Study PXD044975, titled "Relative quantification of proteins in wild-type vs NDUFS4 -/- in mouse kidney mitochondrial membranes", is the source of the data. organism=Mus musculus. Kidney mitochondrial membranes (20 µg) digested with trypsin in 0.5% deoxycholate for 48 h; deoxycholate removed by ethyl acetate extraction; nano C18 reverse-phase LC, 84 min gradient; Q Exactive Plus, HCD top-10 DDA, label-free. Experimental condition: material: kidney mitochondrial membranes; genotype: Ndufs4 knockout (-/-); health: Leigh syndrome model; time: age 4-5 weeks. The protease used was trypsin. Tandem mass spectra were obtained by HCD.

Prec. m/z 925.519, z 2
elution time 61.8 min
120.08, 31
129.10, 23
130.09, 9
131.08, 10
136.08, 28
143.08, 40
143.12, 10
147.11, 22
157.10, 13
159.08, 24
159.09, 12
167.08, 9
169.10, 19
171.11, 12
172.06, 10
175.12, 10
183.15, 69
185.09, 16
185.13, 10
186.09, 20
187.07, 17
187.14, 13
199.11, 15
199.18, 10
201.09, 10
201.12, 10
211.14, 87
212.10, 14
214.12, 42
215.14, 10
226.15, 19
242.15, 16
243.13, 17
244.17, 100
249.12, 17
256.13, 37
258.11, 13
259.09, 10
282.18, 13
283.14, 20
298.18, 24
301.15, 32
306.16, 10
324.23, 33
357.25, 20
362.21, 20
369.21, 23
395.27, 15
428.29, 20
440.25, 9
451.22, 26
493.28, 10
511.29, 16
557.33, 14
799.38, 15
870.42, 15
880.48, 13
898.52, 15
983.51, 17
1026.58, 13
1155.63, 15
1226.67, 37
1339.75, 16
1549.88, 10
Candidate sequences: {"AAASPLIAEQEVLEALPK": 0.99}
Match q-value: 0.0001; Source protein: Neutral cholesterol ester hydrolase 1 (Nceh1, Q8BLF1); Location: 322-339; Taxon: Mus musculus; Order taken from the database: P5-L6, E11-L13
Ion assignments: 129.10 y1-H2O | 130.09 y1-NH3 | 143.08 b2 | 147.11 y1 | 214.12 b3 | 226.15 y2-H2O | 244.17 y2 | 256.13 int. ASP | 282.18 int. ALP | 283.14 b4-H2O | 298.18 int. SPL | 301.15 b4 | 324.23 int. PLI | 357.25 y3 | 369.21 int. ASPL | 395.27 int. PLIA | 428.29 y4 | 493.28 b6-H2O | 511.29 b6 | 557.33 y5 | 898.52 y8 | 1026.58 y9 | 1155.63 y10 | 1226.67 y11 | 1339.75 y12 | 1549.88 y14